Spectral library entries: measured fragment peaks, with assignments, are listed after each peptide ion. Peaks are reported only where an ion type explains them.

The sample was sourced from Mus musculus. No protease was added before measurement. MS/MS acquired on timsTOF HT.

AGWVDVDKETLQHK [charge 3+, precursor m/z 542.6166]
284.172 4 y2
499.767 7 y8^2
500.266 7 y8^2 M+1
549.302 11 y9^2
606.815 31 y10^2
607.318 32 y10^2 M+1
656.351 100 y11^2
749.392 13 y12^2
755.400 9 y6
777.901 42 y13^2
Conf.: 99%